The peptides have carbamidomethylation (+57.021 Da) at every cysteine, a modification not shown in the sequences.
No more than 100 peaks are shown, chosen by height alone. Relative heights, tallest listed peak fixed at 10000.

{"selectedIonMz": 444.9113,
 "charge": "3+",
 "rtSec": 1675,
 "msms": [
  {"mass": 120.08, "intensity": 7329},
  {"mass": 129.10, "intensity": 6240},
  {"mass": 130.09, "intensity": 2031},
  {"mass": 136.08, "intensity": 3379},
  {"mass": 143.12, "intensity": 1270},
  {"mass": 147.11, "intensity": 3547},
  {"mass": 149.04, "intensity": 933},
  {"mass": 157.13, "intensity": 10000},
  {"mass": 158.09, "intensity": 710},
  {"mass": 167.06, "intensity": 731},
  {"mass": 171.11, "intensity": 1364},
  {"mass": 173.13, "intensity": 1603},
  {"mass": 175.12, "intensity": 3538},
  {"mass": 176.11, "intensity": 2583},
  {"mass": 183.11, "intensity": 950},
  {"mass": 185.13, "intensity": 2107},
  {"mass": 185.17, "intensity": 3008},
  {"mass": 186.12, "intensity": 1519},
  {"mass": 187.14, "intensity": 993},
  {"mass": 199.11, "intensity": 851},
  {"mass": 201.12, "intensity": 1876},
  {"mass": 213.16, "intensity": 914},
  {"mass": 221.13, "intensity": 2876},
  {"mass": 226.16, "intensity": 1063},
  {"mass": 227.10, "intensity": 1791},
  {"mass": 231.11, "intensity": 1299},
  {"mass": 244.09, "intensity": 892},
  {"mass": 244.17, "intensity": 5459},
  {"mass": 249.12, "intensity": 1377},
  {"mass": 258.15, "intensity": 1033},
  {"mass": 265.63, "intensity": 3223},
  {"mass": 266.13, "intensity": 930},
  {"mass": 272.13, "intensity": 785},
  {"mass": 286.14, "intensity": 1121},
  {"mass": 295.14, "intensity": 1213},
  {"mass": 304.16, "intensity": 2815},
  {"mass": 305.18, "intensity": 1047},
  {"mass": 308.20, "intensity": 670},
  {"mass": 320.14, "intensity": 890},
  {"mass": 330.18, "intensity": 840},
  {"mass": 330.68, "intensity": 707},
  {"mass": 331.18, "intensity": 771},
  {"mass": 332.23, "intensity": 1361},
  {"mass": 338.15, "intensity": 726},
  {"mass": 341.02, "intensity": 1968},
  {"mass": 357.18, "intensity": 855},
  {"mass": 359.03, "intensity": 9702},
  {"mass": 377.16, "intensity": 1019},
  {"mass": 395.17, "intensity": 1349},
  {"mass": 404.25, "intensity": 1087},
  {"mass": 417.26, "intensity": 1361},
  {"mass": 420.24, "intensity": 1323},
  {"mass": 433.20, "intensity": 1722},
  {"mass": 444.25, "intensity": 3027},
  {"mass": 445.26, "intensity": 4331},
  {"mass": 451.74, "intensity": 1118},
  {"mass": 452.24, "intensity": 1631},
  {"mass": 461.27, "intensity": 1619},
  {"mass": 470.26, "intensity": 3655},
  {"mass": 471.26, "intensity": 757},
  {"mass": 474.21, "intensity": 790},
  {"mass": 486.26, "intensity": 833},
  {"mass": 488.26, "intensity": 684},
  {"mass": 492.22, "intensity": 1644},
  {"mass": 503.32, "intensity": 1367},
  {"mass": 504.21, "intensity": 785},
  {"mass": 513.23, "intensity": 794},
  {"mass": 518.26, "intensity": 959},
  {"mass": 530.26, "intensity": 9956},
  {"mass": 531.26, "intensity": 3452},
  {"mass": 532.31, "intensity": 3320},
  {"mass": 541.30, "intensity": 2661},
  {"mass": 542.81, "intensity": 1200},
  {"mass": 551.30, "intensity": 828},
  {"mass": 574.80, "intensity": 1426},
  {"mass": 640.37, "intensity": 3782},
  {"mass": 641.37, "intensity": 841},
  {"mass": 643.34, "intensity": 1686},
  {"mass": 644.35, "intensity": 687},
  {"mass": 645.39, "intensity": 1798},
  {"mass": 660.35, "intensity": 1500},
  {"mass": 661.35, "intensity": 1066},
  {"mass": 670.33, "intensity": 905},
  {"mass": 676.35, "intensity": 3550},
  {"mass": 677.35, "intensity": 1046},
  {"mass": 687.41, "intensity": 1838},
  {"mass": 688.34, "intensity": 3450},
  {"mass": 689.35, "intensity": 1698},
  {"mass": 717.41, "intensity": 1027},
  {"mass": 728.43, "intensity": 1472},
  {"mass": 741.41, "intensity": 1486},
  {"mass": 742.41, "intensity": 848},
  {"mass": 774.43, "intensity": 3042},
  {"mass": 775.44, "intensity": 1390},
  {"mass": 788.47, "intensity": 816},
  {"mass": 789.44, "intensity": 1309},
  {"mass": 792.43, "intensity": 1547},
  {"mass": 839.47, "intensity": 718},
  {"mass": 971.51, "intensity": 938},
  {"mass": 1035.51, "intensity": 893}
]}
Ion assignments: y1 +K at 147.11, y3 +GK at 332.23, y4 +E at 461.27, y5 +A at 532.31, y6 +I at 645.39, y7 +M(+15.99) at 792.43, y9 +DQ at 1035.51, y9^2 at 518.26, y10^2 +L at 574.80, b2 +AI at 185.13, b5 +LDQ at 541.30, b6 +M(+15.99) at 688.34, y1-H2O at 129.10, y1-NH3 at 130.09, y5-NH3^2 at 258.15, y7-CH4SO at 728.43, y8-H2O^2 at 451.74, y8-NH3^2 at 452.24, y9-CH4SO at 971.51, y9-CH4SO^2 at 486.26, y10-CH4SO^2 at 542.81, b6-H2O at 670.33, a2 at 157.13, internal-LDQ at 357.18, internal-ILDQ at 470.26, internal-LDQM(+15.99) at 504.21, internal-ILDQ 13C at 471.26, b6 13C at 689.35
Peptide: AILDQM(+15.99)IAEGKK
ID confidence: 99%
Molecular formula: C57H101N15O19S; Neutral mass: 1331.712 Da

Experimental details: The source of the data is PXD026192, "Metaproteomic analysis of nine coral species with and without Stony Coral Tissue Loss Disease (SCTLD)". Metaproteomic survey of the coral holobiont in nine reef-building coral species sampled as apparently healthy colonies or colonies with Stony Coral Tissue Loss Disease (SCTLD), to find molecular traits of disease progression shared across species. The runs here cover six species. Conditions of this sample: organism: Meandrina meandrites; material: coral nubbin (tissue with skeleton). Protein cleavage by trypsin. The instrument used was Orbitrap Fusion Lumos.